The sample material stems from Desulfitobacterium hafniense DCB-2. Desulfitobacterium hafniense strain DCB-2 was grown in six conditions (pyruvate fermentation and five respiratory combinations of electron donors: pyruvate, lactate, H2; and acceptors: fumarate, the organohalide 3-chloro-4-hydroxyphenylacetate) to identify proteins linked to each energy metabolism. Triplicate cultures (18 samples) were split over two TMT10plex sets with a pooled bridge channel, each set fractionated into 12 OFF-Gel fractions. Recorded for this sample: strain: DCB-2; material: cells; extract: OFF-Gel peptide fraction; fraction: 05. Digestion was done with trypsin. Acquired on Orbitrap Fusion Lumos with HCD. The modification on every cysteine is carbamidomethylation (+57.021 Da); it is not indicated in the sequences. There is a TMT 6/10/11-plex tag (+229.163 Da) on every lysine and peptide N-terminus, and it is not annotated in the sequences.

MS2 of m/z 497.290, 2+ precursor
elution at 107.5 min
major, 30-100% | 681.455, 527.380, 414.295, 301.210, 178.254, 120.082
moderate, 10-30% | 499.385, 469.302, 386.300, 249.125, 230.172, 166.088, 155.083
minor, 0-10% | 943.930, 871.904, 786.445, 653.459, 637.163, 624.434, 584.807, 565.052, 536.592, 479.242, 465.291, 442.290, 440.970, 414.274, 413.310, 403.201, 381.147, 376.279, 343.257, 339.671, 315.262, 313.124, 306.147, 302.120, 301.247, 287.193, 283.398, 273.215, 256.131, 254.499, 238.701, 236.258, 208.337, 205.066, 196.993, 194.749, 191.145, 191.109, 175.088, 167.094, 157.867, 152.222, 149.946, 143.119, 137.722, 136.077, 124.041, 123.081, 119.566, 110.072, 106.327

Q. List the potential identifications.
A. ALLPGM[Oxidation]F
Match confidence: confident, 98%

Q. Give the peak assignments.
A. 120.08 = imm F; 155.08 = int PG; 166.09 = y1+; 205.07 = int GM[Oxidation]; 230.17 = whole tag; 249.13 = y2-CH4SO+; 273.22 = a1+; 301.21 = b1+; 302.12 = int PGM[Oxidation]; 306.15 = y3-CH4SO+; 313.12 = y2+; 386.30 = a2+; 403.20 = y4-CH4SO+; 414.30 = b2+; 465.29 = prec-CH4SO++; 499.39 = a3+; 527.38 = b3+; 624.43 = b4+; 653.46 = a5+; 681.46 = b5+

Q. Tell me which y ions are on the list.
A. y1 and y2.